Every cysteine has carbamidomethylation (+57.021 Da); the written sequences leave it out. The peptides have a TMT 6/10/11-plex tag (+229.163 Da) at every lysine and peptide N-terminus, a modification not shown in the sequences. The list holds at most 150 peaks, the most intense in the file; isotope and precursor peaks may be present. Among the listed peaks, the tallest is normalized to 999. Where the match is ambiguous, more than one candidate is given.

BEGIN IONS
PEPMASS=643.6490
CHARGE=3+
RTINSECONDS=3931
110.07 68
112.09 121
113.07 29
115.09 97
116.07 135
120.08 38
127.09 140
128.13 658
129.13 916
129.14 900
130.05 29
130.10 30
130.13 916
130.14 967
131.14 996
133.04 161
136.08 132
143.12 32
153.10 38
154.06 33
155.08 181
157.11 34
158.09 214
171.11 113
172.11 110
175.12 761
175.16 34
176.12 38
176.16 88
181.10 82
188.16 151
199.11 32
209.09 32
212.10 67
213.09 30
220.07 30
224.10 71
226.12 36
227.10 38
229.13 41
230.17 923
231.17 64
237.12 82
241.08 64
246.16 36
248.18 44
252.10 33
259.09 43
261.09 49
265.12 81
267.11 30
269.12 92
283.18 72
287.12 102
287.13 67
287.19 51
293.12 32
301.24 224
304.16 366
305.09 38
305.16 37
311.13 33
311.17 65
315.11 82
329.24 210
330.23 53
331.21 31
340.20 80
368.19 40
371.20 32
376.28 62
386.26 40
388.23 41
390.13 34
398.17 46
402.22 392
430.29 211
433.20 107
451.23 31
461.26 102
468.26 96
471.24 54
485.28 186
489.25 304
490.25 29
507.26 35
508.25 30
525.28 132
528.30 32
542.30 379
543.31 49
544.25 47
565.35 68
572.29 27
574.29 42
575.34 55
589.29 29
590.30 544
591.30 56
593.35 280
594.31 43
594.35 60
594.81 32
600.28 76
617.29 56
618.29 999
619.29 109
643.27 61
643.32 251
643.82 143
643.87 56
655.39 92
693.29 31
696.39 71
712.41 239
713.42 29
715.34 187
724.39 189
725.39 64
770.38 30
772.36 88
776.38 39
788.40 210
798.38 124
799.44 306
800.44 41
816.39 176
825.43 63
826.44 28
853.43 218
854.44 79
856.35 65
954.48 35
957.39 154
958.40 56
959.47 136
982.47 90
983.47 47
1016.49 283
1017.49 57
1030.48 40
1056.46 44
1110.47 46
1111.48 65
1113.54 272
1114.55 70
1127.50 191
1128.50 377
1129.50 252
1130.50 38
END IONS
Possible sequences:
#1 GDSEPTPGCSGLGPGGVR - near certain
Formula: C76[13C]4H130N23[15N]O29S
Calculated monoisotopic mass: 1927.9261 Da
Error: -0.5 ppm
Share of listed intensity explained: 64%
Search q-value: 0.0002
Protein: tRNA-splicing endonuclease subunit Sen15 (TSEN15, Q8WW01)
Protein's organism: Homo sapiens
Fragment assignments: [(618.29, "b4"), (131.14, "reporter ion"), (130.14, "reporter ion"), (230.17, "intact tag"), (129.13, "reporter ion"), (130.13, "reporter ion"), (129.14, "reporter ion"), (175.12, "y1"), (128.13, "reporter ion"), (590.30, "a4"), (402.22, "b2"), (542.30, "y6"), (799.44, "y9"), (489.25, "b3"), (1016.49, "y11"), (1113.54, "y12"), (712.41, "y8"), (158.09, "y1-17"), (788.40, "a6"), (715.34, "b5"), (485.28, "y5"), (816.39, "b6"), (133.04, "imm(C(cam))"), (959.47, "y10"), (525.28, "y6-17"), (798.38, "b6-18"), (112.09, "imm(R-17)"), (619.29, "b4 iso1"), (461.26, "a3"), (468.26, "y5-17"), (655.39, "y7"), (269.12, "internal-GPGG"), (315.11, "internal-PGC"), (600.28, "b4-18"), (1114.55, "y12 iso1"), (212.10, "internal-GPG"), (311.17, "internal-PGGV"), (231.17, "intact tag iso1"), (1017.49, "y11 iso1"), (591.30, "a4 iso1"), (471.24, "b3-18"), (287.19, "b1"), (543.31, "y6 iso1"), (800.44, "y9 iso1"), (388.23, "y4"), (176.12, "y1 iso1"), (305.09, "internal-GCS"), (157.11, "y1-18"), (371.20, "y4-17"), (331.21, "y3"), (713.42, "y8 iso1"), (490.25, "b3 iso1")]
Likely co-fragmented peptide: VTYMEEER, charge 2, m/z 643.32; its peaks: y2 304.16, b2 430.29, y3 433.20, b3 593.35, y5 693.29, b4 724.39, b5 853.43, y6 856.35, y7 957.39, b6 982.47

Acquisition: Species sampled: Homo sapiens. Sample details: strain: KKU-100; material: biliary tract cancer cells; extract: whole proteome. The proteins had been digested by trypsin. These spectra were measured on Q Exactive.